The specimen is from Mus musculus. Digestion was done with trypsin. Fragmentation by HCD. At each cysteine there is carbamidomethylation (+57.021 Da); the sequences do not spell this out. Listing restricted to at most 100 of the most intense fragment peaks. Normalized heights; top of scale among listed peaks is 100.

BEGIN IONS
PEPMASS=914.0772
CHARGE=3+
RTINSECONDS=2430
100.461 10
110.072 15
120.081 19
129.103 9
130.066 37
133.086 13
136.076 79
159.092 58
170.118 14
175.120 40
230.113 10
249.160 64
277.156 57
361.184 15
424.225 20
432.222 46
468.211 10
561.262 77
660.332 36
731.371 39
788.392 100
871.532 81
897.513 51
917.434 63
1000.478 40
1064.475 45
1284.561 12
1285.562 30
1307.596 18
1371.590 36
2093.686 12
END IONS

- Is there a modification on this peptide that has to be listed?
  Yes; oxidation on M16.

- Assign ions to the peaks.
  y(1) = 175.120 | y(3) = 361.184 | y(4) = 432.222 | y(5) = 561.262 | y(6) = 660.332 | y(7) = 731.371 | y(8) = 788.392 | y(9) = 917.434 | y(10) = 1064.475 | y(12) = 1284.561 | y(13) = 1371.590 | b(2) = 277.156 | b(3) = 424.225 | y(10)-CH4SO = 1000.478 | y(13)-CH4SO = 1307.596 | a(2) = 249.160 | int TQ = 230.113 | Imm-F = 120.081 | Imm-Y = 136.076 | Imm-W = 159.092

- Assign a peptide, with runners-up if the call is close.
  * IYFAGTETATQWSGYM[+15.9949]EGAVEAGER [99%]